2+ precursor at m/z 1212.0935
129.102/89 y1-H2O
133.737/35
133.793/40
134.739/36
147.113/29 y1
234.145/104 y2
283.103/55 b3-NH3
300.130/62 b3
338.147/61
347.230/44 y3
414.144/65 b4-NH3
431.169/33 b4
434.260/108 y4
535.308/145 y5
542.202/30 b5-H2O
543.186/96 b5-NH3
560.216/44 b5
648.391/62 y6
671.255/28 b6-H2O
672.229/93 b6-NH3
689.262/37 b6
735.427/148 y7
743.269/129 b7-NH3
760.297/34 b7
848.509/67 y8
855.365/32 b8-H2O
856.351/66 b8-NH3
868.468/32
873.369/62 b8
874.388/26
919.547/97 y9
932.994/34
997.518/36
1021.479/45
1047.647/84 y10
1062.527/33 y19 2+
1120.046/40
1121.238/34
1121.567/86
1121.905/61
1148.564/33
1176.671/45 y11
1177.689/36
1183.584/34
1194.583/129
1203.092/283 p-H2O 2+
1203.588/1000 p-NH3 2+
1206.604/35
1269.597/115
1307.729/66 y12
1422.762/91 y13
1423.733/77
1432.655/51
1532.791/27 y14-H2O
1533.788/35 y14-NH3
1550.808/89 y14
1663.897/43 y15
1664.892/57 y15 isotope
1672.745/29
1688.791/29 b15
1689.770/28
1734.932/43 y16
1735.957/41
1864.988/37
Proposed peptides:
#1 QGNMEEALQDMEKALSLTSISK [99%]
Chemical formula: C100H171N27O38S2; Error: +0.2 ppm; Bonds covered: 19 of 21; From protein: Redoxin domain protein (Amuc_0260, B2UMF4); Position in protein: 337-358; Residues the ladder does not order: Q1-N3

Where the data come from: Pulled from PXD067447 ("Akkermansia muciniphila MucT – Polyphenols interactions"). The origin of the sample is Akkermansia muciniphila ATCC BAA-835. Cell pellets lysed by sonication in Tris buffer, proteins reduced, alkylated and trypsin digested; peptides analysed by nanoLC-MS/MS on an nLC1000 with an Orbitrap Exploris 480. The sample: strain: MucT (ATCC BAA-835); material: cells; medium: basal medium; treatment: vehicle control; time: 21 h. Protease used: trypsin. Acquired on Orbitrap Exploris 480 with HCD.